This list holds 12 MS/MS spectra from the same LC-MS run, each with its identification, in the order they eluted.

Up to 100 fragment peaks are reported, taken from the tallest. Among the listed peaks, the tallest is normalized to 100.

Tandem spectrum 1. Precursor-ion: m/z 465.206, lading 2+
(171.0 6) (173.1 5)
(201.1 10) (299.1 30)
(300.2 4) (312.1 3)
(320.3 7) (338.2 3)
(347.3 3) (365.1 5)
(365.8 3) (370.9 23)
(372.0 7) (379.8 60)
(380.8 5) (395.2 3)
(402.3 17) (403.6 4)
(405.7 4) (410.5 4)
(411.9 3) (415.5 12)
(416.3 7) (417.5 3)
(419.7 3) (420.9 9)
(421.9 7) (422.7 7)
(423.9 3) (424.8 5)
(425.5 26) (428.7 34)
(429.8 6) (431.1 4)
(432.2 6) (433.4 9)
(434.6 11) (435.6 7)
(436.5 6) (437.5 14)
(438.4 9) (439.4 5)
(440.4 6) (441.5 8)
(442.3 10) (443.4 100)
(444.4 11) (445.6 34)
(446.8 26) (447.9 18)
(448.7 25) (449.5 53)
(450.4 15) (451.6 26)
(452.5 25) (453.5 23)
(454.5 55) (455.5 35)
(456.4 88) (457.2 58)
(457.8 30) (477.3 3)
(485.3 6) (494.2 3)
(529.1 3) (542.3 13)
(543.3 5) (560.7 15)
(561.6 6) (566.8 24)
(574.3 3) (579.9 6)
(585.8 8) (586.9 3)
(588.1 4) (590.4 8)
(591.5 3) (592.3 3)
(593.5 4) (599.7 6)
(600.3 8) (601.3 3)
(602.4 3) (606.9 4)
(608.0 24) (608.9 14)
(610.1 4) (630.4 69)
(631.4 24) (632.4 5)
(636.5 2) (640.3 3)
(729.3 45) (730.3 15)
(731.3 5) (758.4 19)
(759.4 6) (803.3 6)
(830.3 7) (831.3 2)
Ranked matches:
1. VTEDM(+15.99)YR, very likely
Theoretical neutral mass: 928.3960 Da
Share of listed intensity explained: 14%
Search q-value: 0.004
Interpreted peaks: 173.1 is a2, 201.1 is b2, 312.1 is b3-H2O, 338.2 is y2, 456.4 is prec-H2O^2+, 485.3 is y3, 574.3 is b5-H2O, 600.3 is y4, 601.3 is y4 M+1, 729.3 is y5, 730.3 is y5 M+1, 830.3 is y6, 831.3 is y6 M+1

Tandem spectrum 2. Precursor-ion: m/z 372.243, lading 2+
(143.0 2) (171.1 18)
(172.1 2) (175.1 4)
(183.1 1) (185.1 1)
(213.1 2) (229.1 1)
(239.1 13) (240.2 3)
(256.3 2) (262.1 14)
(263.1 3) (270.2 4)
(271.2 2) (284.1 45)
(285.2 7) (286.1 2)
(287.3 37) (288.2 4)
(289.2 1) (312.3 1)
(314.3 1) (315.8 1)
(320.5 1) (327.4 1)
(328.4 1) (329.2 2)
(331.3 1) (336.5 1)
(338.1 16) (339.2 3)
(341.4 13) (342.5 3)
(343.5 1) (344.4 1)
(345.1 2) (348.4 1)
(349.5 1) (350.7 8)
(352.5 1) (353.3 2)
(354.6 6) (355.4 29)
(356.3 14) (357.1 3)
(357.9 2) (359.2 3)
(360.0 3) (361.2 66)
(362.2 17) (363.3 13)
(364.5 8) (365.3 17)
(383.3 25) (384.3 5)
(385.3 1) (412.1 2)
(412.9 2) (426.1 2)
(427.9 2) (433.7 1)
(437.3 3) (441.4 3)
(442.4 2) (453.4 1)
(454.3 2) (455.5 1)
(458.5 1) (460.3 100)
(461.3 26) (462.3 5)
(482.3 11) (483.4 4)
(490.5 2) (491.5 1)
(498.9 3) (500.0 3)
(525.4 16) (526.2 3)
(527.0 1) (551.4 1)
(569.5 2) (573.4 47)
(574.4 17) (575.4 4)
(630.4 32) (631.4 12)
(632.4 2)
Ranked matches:
1. IGIVVSR, near certain
Theoretical neutral mass: 742.4701 Da
Share of listed intensity explained: 66%
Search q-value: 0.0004
Protein: 6,7-dimethyl-8-ribityllumazine synthase (ribH, Q8E657)
Residues: 15-21
Interpreted peaks: 143.0 is a2, 171.1 is b2, 175.1 is y1, 256.3 is a3, 262.1 is y2, 284.1 is b3, 287.3 is y5^2+, 361.2 is y3, 362.2 is y3 M+1, 365.3 is b4-H2O, 383.3 is b4, 384.3 is b4 M+1, 454.3 is a5, 460.3 is y4, 461.3 is y4 M+1, 482.3 is b5, 483.4 is b5 M+1, 569.5 is b6, 573.4 is y5, 574.4 is y5 M+1, 630.4 is y6, 631.4 is y6 M+1

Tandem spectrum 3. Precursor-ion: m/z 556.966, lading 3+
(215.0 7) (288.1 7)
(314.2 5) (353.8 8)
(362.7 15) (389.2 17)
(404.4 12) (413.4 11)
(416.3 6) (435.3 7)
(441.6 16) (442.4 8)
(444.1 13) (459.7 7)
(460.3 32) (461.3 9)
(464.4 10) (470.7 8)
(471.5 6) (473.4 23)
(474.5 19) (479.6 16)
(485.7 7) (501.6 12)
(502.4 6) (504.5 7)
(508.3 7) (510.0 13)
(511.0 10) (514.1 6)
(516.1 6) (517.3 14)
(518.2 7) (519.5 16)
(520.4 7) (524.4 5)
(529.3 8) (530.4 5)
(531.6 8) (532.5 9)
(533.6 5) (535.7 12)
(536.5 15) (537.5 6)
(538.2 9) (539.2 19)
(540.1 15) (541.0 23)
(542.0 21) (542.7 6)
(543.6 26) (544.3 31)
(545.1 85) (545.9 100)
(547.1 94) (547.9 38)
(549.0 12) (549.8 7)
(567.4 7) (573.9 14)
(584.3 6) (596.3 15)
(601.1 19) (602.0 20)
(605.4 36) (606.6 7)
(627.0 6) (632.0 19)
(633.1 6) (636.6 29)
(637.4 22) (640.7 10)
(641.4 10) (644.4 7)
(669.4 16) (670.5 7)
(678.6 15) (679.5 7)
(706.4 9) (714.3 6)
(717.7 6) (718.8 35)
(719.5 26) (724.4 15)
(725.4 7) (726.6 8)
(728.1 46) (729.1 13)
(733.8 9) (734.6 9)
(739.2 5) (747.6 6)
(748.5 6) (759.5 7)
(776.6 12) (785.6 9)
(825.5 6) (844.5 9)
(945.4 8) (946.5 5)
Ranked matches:
1. VDVSKDSLTYTATLR, near certain
Theoretical neutral mass: 1667.8730 Da
Share of listed intensity explained: 29%
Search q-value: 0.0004
Protein: ABC transporter substrate-binding protein (WA04_08645, A0A837KYM0)
Residues: 89-103
Interpreted peaks: 215.0 is b2, 288.1 is y2, 314.2 is b3, 389.2 is y3, 413.4 is y7^2+, 460.3 is y4, 461.3 is y4 M+1, 473.4 is b9^2+, 529.3 is b5, 544.3 is y5-NH3, 545.9 is b10-H2O^2+, 605.4 is b11^2+, 644.4 is b6, 678.6 is y12^2+, 706.4 is y6-H2O, 724.4 is y6, 725.4 is y6 M+1, 728.1 is y13^2+, 785.6 is y14^2+, 825.5 is y7, 844.5 is b8, 945.4 is b9, 946.5 is b9 M+1

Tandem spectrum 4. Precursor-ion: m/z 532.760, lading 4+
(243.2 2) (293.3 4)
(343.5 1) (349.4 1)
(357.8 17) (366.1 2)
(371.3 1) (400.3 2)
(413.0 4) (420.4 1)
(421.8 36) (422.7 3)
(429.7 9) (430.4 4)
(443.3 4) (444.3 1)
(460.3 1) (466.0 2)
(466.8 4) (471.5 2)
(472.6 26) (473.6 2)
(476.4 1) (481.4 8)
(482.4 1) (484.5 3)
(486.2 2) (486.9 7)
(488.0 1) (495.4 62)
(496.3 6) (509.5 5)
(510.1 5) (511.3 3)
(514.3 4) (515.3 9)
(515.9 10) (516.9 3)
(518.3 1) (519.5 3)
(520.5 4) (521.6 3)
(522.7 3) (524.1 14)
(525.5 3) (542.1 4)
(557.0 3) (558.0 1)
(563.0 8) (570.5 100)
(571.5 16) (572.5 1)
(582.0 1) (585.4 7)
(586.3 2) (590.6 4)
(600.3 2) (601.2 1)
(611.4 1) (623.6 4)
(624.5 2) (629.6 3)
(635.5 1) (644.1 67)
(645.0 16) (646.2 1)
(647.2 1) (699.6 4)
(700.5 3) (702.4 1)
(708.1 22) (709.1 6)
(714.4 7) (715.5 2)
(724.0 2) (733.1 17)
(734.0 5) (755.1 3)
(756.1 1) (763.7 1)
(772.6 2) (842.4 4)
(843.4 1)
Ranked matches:
1. NKAEAAEQFGDEQVHIWR, near certain
Theoretical neutral mass: 2127.0134 Da
Share of listed intensity explained: 63%
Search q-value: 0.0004
Interpreted peaks: 243.2 is b2, 357.8 is b7^2+, 421.8 is b8^2+, 429.7 is y10^3+, 443.3 is b4, 444.3 is b4 M+1, 472.6 is y11^3+, 495.4 is b9^2+, 514.3 is b5, 524.1 is b10^2+, 570.5 is y9^2+, 585.4 is b6, 586.3 is b6 M+1, 644.1 is y10^2+, 708.1 is y11^2+, 714.4 is b7, 715.5 is b7 M+1, 772.6 is y12^2+, 842.4 is b8, 843.4 is b8 M+1

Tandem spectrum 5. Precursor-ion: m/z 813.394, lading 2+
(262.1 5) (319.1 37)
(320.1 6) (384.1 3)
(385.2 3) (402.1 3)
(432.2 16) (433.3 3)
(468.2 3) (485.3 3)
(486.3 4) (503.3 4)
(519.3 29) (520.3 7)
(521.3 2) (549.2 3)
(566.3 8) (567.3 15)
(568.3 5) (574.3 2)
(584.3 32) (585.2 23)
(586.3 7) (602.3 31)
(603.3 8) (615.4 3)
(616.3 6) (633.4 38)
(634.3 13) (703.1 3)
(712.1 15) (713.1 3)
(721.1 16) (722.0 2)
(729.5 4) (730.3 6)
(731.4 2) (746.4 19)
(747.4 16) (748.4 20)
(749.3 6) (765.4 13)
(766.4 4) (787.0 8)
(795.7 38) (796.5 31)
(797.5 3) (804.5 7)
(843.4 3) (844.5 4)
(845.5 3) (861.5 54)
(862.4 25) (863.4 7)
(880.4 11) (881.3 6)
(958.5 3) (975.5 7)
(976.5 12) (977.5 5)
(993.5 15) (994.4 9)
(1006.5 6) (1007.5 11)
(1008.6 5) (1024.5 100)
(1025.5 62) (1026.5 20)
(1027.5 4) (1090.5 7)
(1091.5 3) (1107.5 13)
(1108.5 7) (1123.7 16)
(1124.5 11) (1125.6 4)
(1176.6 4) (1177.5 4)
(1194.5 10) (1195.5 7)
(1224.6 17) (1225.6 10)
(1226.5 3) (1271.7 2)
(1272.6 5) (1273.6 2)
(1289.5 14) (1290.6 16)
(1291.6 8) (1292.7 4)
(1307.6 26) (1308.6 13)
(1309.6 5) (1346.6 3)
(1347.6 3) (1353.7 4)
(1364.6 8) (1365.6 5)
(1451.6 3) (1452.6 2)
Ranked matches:
1. ANSETVYDLNSIGSR, near certain
Theoretical neutral mass: 1624.7693 Da
Share of listed intensity explained: 78%
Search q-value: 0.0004
Interpreted peaks: 262.1 is y2, 319.1 is y3, 384.1 is b4-H2O, 402.1 is b4, 432.2 is y4, 433.3 is y4 M+1, 485.3 is b5-H2O, 486.3 is b5-NH3, 503.3 is b5, 519.3 is y5, 520.3 is y5 M+1, 574.3 is a6, 584.3 is b6-H2O, 602.3 is b6, 603.3 is b6 M+1, 615.4 is y6-H2O, 616.3 is y6-NH3, 633.4 is y6, 634.3 is y6 M+1, 712.1 is y13-H2O^2+, 721.1 is y13^2+, 729.5 is y7-NH3, 746.4 is y7, 748.4 is b7-NH3, 749.3 is b7-NH3 M+1, 765.4 is b7, 766.4 is b7 M+1, 804.5 is prec-H2O^2+, 843.4 is y8-H2O, 844.5 is y8-NH3, 861.5 is y8, 862.4 is y8 M+1, 880.4 is b8, 881.3 is b8 M+1, 975.5 is b9-H2O, 976.5 is b9-NH3, 977.5 is b9-NH3 M+1, 993.5 is b9, 994.4 is b9 M+1, 1006.5 is y9-H2O, 1007.5 is y9-NH3, 1008.6 is y9-NH3 M+1, 1024.5 is y9, 1025.5 is y9 M+1, 1090.5 is b10-NH3, 1091.5 is b10-NH3 M+1, 1107.5 is b10, 1108.5 is b10 M+1, 1123.7 is y10, 1124.5 is y10 M+1, 1176.6 is b11-H2O, 1177.5 is b11-NH3, 1194.5 is b11, 1195.5 is b11 M+1, 1224.6 is y11, 1225.6 is y11 M+1, 1289.5 is b12-H2O, 1290.6 is b12-NH3, 1291.6 is b12-NH3 M+1, 1307.6 is b12, 1308.6 is b12 M+1, 1346.6 is b13-H2O, 1347.6 is b13-NH3, 1353.7 is y12, 1364.6 is b13, 1365.6 is b13 M+1, 1451.6 is b14, 1452.6 is b14 M+1

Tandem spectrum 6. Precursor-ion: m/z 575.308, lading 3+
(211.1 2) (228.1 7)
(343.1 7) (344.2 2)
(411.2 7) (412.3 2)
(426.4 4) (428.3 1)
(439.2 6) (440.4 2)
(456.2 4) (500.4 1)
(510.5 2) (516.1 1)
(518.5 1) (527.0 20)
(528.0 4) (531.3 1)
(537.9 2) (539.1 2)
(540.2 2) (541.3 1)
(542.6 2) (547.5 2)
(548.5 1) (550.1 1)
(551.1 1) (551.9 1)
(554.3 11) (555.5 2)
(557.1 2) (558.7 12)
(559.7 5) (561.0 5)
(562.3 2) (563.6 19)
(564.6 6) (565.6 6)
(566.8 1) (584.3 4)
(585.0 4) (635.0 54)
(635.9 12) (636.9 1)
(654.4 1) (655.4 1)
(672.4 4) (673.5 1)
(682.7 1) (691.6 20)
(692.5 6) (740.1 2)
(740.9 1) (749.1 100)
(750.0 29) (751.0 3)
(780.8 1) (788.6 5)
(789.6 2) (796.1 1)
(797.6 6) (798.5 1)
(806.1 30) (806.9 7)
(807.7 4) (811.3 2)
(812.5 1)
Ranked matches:
1. INDLTDPNM(+15.99)LAHLLK, near certain
Theoretical neutral mass: 1722.8975 Da
Share of listed intensity explained: 56%
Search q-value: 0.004
Interpreted peaks: 228.1 is b2, 343.1 is b3, 439.2 is b4-NH3, 440.4 is b4-NH3 M+1, 456.2 is b4, 510.5 is y4, 527.0 is y9^2+, 557.1 is b5, 584.3 is y10^2+, 635.0 is y11^2+, 672.4 is b6, 673.5 is b6 M+1, 691.6 is y12^2+, 749.1 is y13^2+, 806.1 is y14^2+

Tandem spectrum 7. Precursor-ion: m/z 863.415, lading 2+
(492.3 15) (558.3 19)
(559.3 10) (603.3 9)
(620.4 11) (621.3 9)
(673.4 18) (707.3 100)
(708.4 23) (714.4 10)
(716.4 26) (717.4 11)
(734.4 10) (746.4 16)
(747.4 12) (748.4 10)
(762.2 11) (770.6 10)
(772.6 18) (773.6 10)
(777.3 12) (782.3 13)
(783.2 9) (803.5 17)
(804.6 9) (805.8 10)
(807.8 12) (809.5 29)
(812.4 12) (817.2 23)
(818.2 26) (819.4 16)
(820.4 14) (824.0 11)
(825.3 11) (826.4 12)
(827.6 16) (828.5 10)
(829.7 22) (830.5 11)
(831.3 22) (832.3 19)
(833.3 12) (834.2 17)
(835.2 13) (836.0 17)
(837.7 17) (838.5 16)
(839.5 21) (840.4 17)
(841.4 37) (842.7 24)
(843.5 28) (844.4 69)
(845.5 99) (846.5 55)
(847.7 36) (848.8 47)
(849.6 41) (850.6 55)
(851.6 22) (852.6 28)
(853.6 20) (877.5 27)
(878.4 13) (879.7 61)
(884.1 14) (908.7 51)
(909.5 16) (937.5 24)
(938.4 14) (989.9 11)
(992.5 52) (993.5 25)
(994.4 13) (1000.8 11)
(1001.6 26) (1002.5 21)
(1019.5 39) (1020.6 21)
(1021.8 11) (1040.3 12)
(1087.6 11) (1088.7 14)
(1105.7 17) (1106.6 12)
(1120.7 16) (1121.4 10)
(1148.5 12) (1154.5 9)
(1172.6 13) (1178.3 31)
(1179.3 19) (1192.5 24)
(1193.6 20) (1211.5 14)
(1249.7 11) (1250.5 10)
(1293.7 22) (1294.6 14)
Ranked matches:
1. DGFITSIDGISQDETK, near certain
Theoretical neutral mass: 1724.8105 Da
Share of listed intensity explained: 22%
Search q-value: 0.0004
Interpreted peaks: 492.3 is y4, 603.3 is b6-H2O, 620.4 is y5, 621.3 is b6, 707.3 is y6, 708.4 is y6 M+1, 716.4 is b7-H2O, 717.4 is b7-H2O M+1, 734.4 is b7, 820.4 is y7, 877.5 is y8, 878.4 is y8 M+1, 992.5 is y9, 993.5 is y9 M+1, 1019.5 is b10, 1020.6 is b10 M+1, 1105.7 is y10, 1293.7 is y12, 1294.6 is y12 M+1

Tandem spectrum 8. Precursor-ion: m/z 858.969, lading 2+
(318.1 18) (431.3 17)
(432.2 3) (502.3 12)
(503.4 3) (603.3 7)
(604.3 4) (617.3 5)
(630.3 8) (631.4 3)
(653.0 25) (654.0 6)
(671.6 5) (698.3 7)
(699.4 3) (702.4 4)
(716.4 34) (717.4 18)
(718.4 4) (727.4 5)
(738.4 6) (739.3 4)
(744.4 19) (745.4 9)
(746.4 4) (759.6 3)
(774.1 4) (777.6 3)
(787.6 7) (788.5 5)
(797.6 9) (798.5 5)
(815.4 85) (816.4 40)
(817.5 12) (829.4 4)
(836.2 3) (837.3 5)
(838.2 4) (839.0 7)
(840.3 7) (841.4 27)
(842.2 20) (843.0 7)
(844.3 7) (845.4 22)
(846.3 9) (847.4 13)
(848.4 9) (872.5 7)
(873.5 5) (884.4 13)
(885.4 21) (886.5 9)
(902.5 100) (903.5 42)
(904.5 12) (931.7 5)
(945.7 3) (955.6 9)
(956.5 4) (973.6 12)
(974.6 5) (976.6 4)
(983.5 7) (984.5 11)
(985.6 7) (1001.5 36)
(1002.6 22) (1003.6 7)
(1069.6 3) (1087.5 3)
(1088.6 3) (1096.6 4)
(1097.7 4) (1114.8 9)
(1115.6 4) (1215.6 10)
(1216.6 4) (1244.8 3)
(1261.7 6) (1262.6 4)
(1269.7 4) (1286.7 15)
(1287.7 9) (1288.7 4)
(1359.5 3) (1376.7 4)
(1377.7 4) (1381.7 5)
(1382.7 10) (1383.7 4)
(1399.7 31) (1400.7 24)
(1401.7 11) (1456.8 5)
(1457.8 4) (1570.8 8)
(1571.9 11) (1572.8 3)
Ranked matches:
1. GLAVDFIVGTNQALGNK, near certain
Theoretical neutral mass: 1715.9206 Da
Share of listed intensity explained: 72%
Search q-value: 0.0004
Interpreted peaks: 318.1 is y3, 431.3 is y4, 432.2 is y4 M+1, 502.3 is y5, 503.4 is y5 M+1, 603.3 is b6, 630.3 is y6, 698.3 is b7-H2O, 716.4 is b7, 717.4 is b7 M+1, 727.4 is y7-NH3, 738.4 is y14^2+, 744.4 is y7, 745.4 is y7 M+1, 774.1 is y15^2+, 797.6 is b8-H2O, 798.5 is b8-H2O M+1, 815.4 is b8, 816.4 is b8 M+1, 845.4 is y8, 846.3 is y8 M+1, 872.5 is b9, 884.4 is y9-H2O, 885.4 is y9-NH3, 886.5 is y9-NH3 M+1, 902.5 is y9, 903.5 is y9 M+1, 955.6 is b10-H2O, 956.5 is b10-H2O M+1, 973.6 is b10, 974.6 is b10 M+1, 983.5 is y10-H2O, 984.5 is y10-NH3, 985.6 is y10-NH3 M+1, 1001.5 is y10, 1002.6 is y10 M+1, 1069.6 is b11-H2O, 1087.5 is b11, 1096.6 is y11-H2O, 1215.6 is b12, 1216.6 is b12 M+1, 1261.7 is y12, 1262.6 is y12 M+1, 1269.7 is b13-NH3, 1286.7 is b13, 1287.7 is b13 M+1, 1376.7 is y13, 1377.7 is y13 M+1, 1381.7 is b14-H2O, 1382.7 is b14-NH3, 1383.7 is b14-NH3 M+1, 1399.7 is b14, 1400.7 is b14 M+1, 1456.8 is b15, 1570.8 is b16

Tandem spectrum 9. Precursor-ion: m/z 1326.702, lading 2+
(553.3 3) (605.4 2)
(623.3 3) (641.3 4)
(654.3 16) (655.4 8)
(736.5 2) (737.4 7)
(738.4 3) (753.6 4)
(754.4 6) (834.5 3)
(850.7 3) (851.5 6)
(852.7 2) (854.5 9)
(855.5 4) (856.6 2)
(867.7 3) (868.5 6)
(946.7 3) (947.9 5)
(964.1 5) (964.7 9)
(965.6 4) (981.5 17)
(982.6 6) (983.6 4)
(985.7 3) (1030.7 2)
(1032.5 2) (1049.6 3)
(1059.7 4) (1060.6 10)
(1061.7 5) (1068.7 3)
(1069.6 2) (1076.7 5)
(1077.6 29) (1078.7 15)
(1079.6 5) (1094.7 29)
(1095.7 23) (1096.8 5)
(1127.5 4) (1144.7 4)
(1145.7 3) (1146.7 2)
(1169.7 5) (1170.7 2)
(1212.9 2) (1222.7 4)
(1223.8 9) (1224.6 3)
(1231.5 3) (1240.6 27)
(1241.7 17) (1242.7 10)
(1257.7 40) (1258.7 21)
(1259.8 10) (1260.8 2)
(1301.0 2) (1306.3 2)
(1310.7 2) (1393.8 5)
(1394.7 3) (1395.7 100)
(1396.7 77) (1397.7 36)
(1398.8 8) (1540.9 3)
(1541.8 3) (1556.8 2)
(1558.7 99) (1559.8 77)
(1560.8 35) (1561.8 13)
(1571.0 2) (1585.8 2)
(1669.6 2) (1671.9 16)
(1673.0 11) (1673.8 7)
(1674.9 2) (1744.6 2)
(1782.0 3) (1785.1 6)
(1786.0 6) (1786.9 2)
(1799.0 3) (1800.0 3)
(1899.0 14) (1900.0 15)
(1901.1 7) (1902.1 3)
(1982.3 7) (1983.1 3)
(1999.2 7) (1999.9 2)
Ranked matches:
1. INNIADINLIYPETTLTVTYDQK, near certain
Theoretical neutral mass: 2651.3694 Da
Share of listed intensity explained: 73%
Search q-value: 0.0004
Interpreted peaks: 553.3 is y4, 623.3 is b6-H2O, 641.3 is b6, 654.3 is y5, 655.4 is y5 M+1, 737.4 is b7-NH3, 738.4 is b7-NH3 M+1, 754.4 is b7, 851.5 is b8-NH3, 852.7 is b8-NH3 M+1, 854.5 is y7, 855.5 is y7 M+1, 868.5 is b8, 981.5 is b9, 982.6 is b9 M+1, 1068.7 is y9, 1069.6 is y9 M+1, 1076.7 is b10-H2O, 1077.6 is b10-NH3, 1078.7 is b10-NH3 M+1, 1094.7 is b10, 1095.7 is b10 M+1, 1169.7 is y10, 1170.7 is y10 M+1, 1240.6 is b11-NH3, 1241.7 is b11-NH3 M+1, 1257.7 is b11, 1258.7 is b11 M+1, 1395.7 is y12, 1396.7 is y12 M+1, 1541.8 is y13-NH3, 1558.7 is y13, 1559.8 is y13 M+1, 1671.9 is y14, 1673.0 is y14 M+1, 1782.0 is b16-NH3, 1785.1 is y15, 1786.0 is y15 M+1, 1799.0 is b16, 1800.0 is b16 M+1, 1899.0 is y16, 1900.0 is b17, 1901.1 is b17 M+1, 1999.2 is b18

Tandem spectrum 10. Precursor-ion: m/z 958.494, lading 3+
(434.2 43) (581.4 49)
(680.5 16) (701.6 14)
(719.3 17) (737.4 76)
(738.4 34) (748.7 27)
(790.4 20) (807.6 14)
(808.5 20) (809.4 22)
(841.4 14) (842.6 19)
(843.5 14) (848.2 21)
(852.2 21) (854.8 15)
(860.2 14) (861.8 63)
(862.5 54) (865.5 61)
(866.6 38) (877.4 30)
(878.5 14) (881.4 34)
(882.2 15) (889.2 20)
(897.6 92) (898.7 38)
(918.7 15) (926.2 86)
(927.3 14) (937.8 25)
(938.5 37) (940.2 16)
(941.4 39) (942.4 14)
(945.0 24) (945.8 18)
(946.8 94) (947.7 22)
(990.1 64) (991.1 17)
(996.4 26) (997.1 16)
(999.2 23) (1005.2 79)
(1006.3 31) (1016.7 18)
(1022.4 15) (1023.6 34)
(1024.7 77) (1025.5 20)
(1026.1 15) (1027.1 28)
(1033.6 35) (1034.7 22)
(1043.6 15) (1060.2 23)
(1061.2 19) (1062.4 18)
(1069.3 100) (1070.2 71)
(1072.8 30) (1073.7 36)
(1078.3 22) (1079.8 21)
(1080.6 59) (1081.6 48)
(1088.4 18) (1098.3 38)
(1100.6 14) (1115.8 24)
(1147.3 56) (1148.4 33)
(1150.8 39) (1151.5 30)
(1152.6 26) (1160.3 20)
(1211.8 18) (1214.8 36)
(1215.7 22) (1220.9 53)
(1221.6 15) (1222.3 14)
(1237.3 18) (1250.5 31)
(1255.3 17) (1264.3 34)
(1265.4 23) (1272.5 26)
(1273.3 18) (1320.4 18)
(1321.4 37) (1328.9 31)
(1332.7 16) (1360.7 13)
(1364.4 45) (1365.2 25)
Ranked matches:
1. TIAAAQYASGADIVYQVAGGTGAGVFSEAK, very likely
Theoretical neutral mass: 2872.4243 Da
Share of listed intensity explained: 48%
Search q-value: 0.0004
Interpreted peaks: 434.2 is y4, 581.4 is y5, 680.5 is y6, 719.3 is b7 or y7-H2O, 737.4 is y7, 738.4 is y7 M+1, 748.7 is b15^2+, 790.4 is b8, 808.5 is y8, 861.8 is b17^2+, 865.5 is y9, 866.6 is y9 M+1, 877.4 is b9 or y18^2+, 897.6 is b18^2+, 926.2 is b19^2+, 999.2 is y21^2+, 1005.2 is b21^2+, 1023.6 is y11, 1024.7 is b22-H2O^2+, 1033.6 is b22^2+, 1069.3 is b23^2+, 1078.3 is y23^2+, 1080.6 is y12, 1081.6 is y12 M+1, 1147.3 is b25^2+, 1151.5 is y13, 1152.6 is y13 M+1, 1211.8 is b26-H2O^2+, 1220.9 is b26^2+, 1250.5 is y14, 1255.3 is b27-H2O^2+, 1264.3 is b27^2+, 1328.9 is b28^2+, 1332.7 is b14, 1364.4 is b29^2+

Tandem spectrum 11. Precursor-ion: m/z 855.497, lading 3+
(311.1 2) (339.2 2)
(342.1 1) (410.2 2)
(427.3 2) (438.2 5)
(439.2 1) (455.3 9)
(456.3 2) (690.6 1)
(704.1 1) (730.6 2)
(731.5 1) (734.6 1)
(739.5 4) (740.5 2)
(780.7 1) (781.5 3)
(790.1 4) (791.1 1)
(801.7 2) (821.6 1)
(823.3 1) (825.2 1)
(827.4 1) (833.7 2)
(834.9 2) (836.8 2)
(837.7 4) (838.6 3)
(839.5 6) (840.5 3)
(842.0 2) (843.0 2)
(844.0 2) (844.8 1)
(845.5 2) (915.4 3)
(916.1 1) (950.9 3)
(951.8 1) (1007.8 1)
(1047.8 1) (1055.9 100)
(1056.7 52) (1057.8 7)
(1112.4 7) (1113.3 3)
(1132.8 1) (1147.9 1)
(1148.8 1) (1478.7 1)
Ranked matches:
1. VGNALPLANIPVGTVIHNIELQPGK, very likely
Theoretical neutral mass: 2563.4486 Da
Share of listed intensity explained: 49%
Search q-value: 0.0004
Protein: Large ribosomal subunit protein uL2 (rplB, Q8E7T5)
Residues: 126-150
Interpreted peaks: 438.2 is b5-NH3, 439.2 is b5-NH3 M+1, 455.3 is b5, 456.3 is b5 M+1, 801.7 is y15^2+, 915.4 is y17^2+, 950.9 is y18^2+, 1055.9 is y20^2+, 1112.4 is y21^2+

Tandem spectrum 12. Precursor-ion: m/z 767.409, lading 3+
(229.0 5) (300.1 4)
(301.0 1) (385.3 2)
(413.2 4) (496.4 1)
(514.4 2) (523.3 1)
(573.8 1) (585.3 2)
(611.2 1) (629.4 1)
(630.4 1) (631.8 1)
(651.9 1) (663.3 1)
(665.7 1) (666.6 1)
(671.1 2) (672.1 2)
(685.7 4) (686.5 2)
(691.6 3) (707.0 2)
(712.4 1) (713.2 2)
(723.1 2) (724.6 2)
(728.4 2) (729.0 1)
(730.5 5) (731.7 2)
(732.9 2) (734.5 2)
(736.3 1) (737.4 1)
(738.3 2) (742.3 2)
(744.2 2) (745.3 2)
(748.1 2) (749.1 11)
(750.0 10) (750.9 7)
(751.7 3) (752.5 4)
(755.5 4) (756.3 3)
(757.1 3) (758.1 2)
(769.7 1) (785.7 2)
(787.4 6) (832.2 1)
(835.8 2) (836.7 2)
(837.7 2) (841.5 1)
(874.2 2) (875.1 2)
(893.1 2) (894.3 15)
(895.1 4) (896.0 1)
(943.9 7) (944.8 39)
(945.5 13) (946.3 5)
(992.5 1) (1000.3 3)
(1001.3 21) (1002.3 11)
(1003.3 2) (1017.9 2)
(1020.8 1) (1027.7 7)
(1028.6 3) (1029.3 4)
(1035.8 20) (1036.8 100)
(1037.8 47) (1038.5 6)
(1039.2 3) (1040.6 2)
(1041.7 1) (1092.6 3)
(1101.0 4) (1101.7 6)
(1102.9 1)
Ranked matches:
1. VEALTDVIEAITFSTQHLANK, near certain
Theoretical neutral mass: 2299.2060 Da
Share of listed intensity explained: 41%
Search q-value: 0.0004
Interpreted peaks: 229.0 is b2, 300.1 is b3, 413.2 is b4, 730.5 is y13^2+, 894.3 is y16^2+, 944.8 is y17^2+, 1001.3 is y18^2+, 1036.8 is y19^2+, 1101.0 is y20^2+

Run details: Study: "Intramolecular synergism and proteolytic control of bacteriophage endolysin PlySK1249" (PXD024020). The study covers Streptococcus agalactiae FSL S3-026 and Streptococcus dysgalactiae subsp. equisimilis SK1249. Digestion: trypsin. Fragment m/z values are accurate only to about 0.5.